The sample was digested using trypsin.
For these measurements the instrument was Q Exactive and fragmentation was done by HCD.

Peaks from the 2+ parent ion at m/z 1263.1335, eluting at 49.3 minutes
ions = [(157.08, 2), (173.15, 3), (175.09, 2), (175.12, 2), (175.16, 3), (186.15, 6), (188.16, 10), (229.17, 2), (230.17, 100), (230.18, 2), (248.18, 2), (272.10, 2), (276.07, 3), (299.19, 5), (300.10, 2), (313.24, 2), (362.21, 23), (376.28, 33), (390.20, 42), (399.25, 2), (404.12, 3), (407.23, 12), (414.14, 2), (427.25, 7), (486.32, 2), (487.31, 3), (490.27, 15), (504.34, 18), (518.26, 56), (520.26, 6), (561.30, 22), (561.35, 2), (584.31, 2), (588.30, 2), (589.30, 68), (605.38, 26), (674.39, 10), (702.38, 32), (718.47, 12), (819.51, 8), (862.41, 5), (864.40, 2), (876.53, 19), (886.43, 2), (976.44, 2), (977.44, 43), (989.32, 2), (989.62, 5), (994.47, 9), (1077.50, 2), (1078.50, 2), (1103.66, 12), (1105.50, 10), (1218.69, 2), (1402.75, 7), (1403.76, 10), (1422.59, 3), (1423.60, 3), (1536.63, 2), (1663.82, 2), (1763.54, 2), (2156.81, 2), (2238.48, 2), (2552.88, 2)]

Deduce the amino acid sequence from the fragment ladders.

The precursor is at m/z 1263.1335, its charge is 2+, and its neutral mass is 2524.252 Da.

The y ladder begins at 19.018 (water plus a proton) and is read from the C-terminus:
y1 376.28: +357.26 = K(+229.16)
y2 504.34: +128.06 = Q
y3 605.38: +101.04 = T
y4 718.47: +113.09 = L/I
y5 819.51: +101.04 = T
y6 876.53: +57.02 = G
y7 989.62: +113.09 = L/I
y8 1103.66: +114.04 = N
y9 1218.69: +115.03 = D
MH+ exceeds the last y ion by 1306.57, corresponding to a stretch of undetermined residues

We read the b series from the N-terminus, starting from a proton (1.007):
b1 390.20: +389.19 = C(+57.02) with the terminal +229.16
b2 518.26: +128.06 = Q
b3 589.30: +71.04 = A
b4 702.38: +113.08 = L/I
b5 862.41: +160.03 = C(+57.02)
b6 977.44: +115.03 = D
b7 1105.50: +128.06 = Q
b? 1422.59: +317.09 = a stretch of undetermined residues
b? 1536.63: +114.04 = N

Between the cleavages of b 1105.50 and y 1218.69, by the precursor mass: 202.08 = a gap that may be A + M, or D + S, or T + T (this step gives no order)

Combined: (tmt)-C(cam)QALC(cam)DQ[202.08]DNLGTLTQK(tmt). These steps give only the mass of each gap. L stands for leucine or isoleucine, which have the same mass.

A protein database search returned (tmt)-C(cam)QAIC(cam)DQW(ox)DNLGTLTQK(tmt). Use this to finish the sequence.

Gap 202.08 -> W(ox) (202.074)
Whole peptide: calculated 2524.246 Da, measured 2524.252.

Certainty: 90%
Marked peaks: 230.17 = intact tag, 276.07 = int(C(cam)D), 362.21 = a1, 376.28 = y1, 390.20 = b1, 404.12 = int(C(cam)DQ), 486.32 = y2-H2O, 487.31 = y2-NH3, 490.27 = a2, 504.34 = y2, 518.26 = b2, 561.30 = a3, 589.30 = b3, 605.38 = y3, 674.39 = a4, 702.38 = b4, 718.47 = y4, 819.51 = y5, 862.41 = b5, 876.53 = y6, 977.44 = b6, 989.62 = y7, 1077.50 = a7, 1078.50 = a7 M+1, 1103.66 = y8, 1105.50 = b7, 1218.69 = y9, 1402.75 = y10-H2O, 1403.76 = y10-H2O M+1, 1422.59 = b9, 1423.60 = b9 M+1, 1536.63 = b10